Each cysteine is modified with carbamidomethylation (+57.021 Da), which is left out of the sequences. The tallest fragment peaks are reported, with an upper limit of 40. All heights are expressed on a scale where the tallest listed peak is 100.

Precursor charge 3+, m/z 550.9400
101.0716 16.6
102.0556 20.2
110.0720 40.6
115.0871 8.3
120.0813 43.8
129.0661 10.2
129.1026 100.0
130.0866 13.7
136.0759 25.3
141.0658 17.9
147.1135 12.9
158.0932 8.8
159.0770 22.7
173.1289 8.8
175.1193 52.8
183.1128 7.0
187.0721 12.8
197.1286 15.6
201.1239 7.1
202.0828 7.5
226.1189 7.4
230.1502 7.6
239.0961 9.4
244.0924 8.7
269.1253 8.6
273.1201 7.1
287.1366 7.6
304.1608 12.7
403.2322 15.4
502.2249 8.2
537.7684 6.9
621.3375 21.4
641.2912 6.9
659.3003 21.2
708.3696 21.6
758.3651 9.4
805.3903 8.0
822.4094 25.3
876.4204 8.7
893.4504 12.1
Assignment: GETKDQVANSAFVER
P(correct): 99%
Close rivals: -
Modified residues: none
Molecular formula: C69H111N21O26
Theoretical neutral mass: 1649.8009 Da
Matched intensity: 55%
From protein: Heat shock protein HSP 90-alpha (HSP90AA1, P07900)
Protein's organism: Homo sapiens
Neutral mass: 1649.798 Da
Order not shown by the fragments: G1-E2, T3-Q6, A11-F12
Annotation: immonium Q 101.0716, immonium E 102.0556, immonium F 120.0813, y1-NH3 158.0932, a2 159.0770, y1 175.1193, b2 187.0721, NS internal 202.0828, TK internal 230.1502, DQ internal 244.0924, ANS internal 273.1201, y2-NH3 287.1366, y2 304.1608, y3 403.2322, y5 621.3375, b6-H2O 641.2912, b6 659.3003, y6 708.3696, b7 758.3651, y7-NH3 805.3903, y7 822.4094, y8-NH3 876.4204, y8 893.4504

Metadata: The sample originates from Homo sapiens. Conditions of this sample: material: peripheral blood mononuclear cells; treatment: inflammatory stimulation; extract: cytoplasmic protein fraction; method: Q Exactive, shotgun LC-MS/MS. Fragmented using HCD.